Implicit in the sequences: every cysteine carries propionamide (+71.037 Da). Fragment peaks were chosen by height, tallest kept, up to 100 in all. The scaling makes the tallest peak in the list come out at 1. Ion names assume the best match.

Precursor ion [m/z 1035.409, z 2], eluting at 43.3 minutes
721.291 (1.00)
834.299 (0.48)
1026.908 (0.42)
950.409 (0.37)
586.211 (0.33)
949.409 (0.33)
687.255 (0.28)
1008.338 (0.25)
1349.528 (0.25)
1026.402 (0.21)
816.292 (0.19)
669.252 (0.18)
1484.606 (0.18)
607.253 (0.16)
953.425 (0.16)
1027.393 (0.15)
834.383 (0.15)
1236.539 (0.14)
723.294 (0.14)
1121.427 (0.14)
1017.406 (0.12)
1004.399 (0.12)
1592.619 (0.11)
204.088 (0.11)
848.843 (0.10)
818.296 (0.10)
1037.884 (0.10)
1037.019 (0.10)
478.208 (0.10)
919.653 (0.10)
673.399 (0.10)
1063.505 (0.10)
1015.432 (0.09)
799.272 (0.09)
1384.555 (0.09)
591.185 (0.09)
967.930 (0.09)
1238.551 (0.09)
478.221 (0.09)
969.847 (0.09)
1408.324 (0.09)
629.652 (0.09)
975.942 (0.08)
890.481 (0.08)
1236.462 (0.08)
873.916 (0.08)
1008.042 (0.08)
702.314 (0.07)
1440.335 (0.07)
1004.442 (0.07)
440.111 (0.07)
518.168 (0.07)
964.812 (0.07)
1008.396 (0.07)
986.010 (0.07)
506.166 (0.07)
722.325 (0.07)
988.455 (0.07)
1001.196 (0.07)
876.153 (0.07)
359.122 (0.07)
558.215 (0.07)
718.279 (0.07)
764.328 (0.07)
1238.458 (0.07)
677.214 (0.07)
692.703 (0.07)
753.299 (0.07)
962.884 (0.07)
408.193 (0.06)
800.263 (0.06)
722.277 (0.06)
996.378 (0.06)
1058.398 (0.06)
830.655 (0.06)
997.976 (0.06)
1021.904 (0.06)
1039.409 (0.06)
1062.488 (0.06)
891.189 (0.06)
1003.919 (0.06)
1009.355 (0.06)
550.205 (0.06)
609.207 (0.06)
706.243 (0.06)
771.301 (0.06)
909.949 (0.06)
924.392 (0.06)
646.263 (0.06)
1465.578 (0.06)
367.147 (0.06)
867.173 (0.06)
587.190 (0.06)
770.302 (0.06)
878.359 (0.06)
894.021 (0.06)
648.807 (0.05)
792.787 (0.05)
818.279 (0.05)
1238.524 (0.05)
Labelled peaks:
* 359.122 = b3
* 478.208 = y3
* 607.253 = y4
* 721.291 = y5
* 816.292 = b7-H2O
* 834.299 = b7
* 834.383 = y6
* 949.409 = y7
* 950.409 = y7+i
* 1008.338 = b8
* 1026.402 = precursor-H2O²⁺
* 1026.908 = precursor-NH3²⁺
* 1062.488 = y8
* 1121.427 = b9
* 1236.462 = b10
* 1236.539 = y9
* 1349.528 = b11
* 1592.619 = b13
Suggested sequence: [Formyl]-TNDDQTMCLDINECER
Conf.: 90%
Molecular formula: C79H128N24O35S3
Calculated monoisotopic mass: 2068.8136 Da
Backbone bonds with an ion: 8 of 15
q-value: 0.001
Precursor neutral mass: 2068.803 Da

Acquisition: Taxonomy: Homo sapiens. Experimental condition: material: cerebral cortex; clinical group: Alzheimer disease; extract: sarkosyl-insoluble fraction. The proteins had been digested by trypsin. The experiment used timsTOF Pro as its mass spectrometer.